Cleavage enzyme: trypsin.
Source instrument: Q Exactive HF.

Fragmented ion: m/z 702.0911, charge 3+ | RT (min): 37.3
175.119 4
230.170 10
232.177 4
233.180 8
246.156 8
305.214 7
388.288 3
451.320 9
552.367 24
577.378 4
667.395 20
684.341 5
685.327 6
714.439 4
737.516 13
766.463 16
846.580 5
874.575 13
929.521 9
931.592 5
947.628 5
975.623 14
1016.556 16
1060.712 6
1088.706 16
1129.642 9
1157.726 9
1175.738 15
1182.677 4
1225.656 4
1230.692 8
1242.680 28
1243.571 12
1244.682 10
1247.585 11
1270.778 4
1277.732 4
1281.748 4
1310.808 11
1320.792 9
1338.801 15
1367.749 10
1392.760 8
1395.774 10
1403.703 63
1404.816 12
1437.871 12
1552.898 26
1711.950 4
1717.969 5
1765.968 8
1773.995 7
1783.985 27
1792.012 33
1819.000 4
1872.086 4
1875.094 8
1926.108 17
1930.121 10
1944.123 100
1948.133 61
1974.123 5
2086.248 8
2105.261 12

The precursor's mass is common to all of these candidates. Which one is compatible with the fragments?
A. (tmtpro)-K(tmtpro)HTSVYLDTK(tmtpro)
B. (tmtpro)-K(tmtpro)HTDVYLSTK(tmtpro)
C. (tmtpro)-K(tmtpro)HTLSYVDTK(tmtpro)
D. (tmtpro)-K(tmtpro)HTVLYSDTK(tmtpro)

C = (tmtpro)-K(tmtpro)HTLSYVDTK(tmtpro). Ion types: b and y; matched: 11 for A, 9 for B, 17 for C and 11 for D.

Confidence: very strong
Assignments: 451.320 is y1; 552.367 is y2; 667.395 is y3; 766.463 is y4; 929.521 is y5; 1016.556 is y6; 1129.642 is y7; 1230.692 is y8; 1367.749 is y9; 737.516 is b1; 874.575 is b2; 975.623 is b3; 1088.706 is b4; 1175.738 is b5; 1338.801 is b6; 1437.871 is b7; 1552.898 is b8; 1157.726 is b5-H2O; 1320.792 is b6-H2O; 846.580 is a2; 947.628 is a3; 1060.712 is a4; 1310.808 is a6; 305.214 is cleaved tag